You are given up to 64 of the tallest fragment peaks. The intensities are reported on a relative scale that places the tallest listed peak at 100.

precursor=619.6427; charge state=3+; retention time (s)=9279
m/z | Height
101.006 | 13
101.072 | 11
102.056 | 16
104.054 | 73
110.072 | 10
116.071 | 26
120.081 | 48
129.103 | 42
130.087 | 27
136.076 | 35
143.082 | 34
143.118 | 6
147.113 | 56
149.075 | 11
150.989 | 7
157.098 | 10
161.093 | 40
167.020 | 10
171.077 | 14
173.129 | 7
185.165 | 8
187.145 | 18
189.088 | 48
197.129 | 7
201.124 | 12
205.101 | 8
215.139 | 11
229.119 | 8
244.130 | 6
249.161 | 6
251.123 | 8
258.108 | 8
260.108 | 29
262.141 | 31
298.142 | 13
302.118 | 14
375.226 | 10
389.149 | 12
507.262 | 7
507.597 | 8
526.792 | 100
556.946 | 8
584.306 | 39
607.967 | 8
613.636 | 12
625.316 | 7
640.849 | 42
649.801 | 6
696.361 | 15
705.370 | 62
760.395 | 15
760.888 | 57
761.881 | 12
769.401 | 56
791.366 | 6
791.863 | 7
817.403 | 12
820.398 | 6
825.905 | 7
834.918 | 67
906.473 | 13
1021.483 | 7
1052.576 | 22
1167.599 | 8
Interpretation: STMQELN[+0.9840]SRLASYLDK
Assignment confidence: almost certain, 99%
Could also be: none close
Molecular formula: C78H129N21O29S
Error: +4.1 ppm
Backbone bonds with an ion: 11 of 15
Protein match: Keratin, type I cytoskeletal 9 (KRT9, P35527)
Measured neutral mass: 1855.906 Da
Residues whose order the peaks leave open: S1-T2, S8-L10, S12-Y13
Fragment assignments:
101.072 → imm Q
102.056 → imm E
104.054 → imm M
129.103 → y1-H2O
130.087 → y1-NH3
136.076 → imm Y
147.113 → y1
161.093 → a2
171.077 → b2-H2O
189.088 → b2
201.124 → internal LN[+0.9840]-CO
229.119 → internal LN[+0.9840]
244.130 → y2-H2O
258.108 → internal QE
260.108 → internal MQ
262.141 → y2
302.118 → b3-H2O
375.226 → y3
389.149 → internal MQE
526.792 → y9(2+)
556.946 → y14(3+)
584.306 → y10(2+)
613.636 → prec-H2O(3+)
625.316 → y5
640.849 → y11(2+)
696.361 → y6
705.370 → y12(2+)
760.395 → y13-H2O(2+)
760.888 → y13-NH3(2+)
769.401 → y13(2+)
834.918 → y14(2+)
1052.576 → y9
1167.599 → y10

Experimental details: The sample analysed here came from Homo sapiens. The sample: material: colorectal tissue, microdissected cells (FFPE); clinical group: normal mucosa. Proteolytic enzyme: trypsin. Fragmentation type: HCD.